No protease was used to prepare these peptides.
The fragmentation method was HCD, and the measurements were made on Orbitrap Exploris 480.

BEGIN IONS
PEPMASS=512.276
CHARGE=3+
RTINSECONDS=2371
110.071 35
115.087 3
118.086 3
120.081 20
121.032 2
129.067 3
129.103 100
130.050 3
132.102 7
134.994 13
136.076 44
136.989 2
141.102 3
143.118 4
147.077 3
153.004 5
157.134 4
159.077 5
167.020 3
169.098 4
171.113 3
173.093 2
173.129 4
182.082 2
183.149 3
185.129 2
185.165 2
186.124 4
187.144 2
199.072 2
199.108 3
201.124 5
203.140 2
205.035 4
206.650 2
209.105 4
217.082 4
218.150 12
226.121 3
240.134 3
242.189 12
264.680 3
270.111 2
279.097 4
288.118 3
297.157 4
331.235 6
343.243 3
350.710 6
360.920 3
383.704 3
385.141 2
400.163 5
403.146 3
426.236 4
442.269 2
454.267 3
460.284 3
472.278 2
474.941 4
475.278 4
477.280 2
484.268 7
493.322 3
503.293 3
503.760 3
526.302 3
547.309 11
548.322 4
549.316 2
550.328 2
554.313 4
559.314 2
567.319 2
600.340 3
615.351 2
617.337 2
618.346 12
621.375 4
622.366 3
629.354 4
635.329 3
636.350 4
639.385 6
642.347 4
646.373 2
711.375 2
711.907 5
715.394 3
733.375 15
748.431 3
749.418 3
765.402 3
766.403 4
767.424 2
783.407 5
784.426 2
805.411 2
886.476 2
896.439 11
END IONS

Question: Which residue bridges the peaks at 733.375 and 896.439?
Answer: The match is tyrosine (Y): gap 163.064, residue mass 163.063.

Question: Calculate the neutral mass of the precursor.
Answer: 1533.806 Da, calculated as (m/z − 1.00728) × 3.

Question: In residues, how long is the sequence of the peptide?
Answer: A total of 14 residues.

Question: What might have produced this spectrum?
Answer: LKTPAQYDASELKA
Assignment confidence: 99%

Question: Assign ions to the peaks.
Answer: imm. Y at 136.076, y_2-NH3 at 201.124, y_2 at 218.150, b_2 at 242.189, int ASE-H2O at 270.111, int ASE at 288.118, int PAQ at 297.157, y_3 at 331.235, int DASE at 403.146, y_4-H2O at 442.269, y_5 at 547.309, y_6-H2O at 600.340, y_6 at 618.346, b_6-H2O at 621.375, b_6 at 639.385, y_13 2+ at 711.375, y_7 at 733.375, y_8 at 896.439